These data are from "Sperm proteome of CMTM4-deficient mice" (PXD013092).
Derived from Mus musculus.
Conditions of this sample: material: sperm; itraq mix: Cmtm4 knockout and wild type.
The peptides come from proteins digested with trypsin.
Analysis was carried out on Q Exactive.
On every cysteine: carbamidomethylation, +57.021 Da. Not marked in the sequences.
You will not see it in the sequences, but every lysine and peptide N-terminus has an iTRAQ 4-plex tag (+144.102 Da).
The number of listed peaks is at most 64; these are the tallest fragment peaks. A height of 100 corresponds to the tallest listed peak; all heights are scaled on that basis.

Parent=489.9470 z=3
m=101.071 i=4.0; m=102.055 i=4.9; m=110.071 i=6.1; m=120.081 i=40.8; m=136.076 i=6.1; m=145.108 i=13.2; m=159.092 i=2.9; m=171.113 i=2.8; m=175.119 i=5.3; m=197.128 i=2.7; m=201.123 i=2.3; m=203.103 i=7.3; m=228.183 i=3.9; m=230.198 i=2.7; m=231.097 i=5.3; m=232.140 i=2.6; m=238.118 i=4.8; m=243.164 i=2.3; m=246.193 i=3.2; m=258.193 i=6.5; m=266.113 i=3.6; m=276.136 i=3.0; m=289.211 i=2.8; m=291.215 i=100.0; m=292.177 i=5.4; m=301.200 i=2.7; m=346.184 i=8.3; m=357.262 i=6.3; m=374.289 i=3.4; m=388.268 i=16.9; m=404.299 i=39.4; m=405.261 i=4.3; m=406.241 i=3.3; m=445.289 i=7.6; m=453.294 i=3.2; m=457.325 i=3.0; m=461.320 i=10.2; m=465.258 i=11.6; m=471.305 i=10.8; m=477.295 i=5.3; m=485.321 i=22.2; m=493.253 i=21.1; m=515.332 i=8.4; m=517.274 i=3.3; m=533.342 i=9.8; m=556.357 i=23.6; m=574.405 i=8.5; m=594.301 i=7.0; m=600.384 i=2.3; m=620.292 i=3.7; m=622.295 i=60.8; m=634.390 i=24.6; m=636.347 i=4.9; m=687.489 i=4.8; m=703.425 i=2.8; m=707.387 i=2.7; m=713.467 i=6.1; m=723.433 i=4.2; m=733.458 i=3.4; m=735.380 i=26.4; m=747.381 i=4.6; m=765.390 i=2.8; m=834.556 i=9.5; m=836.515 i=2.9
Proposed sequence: SNFELVTELK
Confidence in the match: very strong, 99%
Could also be: none found
Formula: C61[13C]6H110N14[15N]2O20
Precursor error: -2.2 ppm
Intensity explained: 61%
Backbone bonds with an ion: 9 of 9
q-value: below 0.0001
Protein: Beta-1,3-galactosyl-O-glycosyl-glycoprotein beta-1,6-N-acetylglucosaminyltransferase 4 (Gcnt4, E9Q649)
Organism: Mus musculus
Measured neutral mass: 1466.819 Da
Order taken from the database: none
Peak annotations: 102.055 (Imm-E) | 120.081 (Imm-F) | 145.108 (tag ion) | 201.123 (internal VT) | 203.103 (internal TE-28) | 231.097 (internal TE) | 232.140 (b(1)) | 291.215 (y(1)) | 346.184 (b(2)) | 404.299 (y(2)) | 465.258 (a(3)) | 493.253 (b(3)) | 515.332 (y(3)-18) | 533.342 (y(3)) | 594.301 (a(4)) | 622.295 (b(4)) | 634.390 (y(4)) | 707.387 (a(5)) | 733.458 (y(5)) | 735.380 (b(5))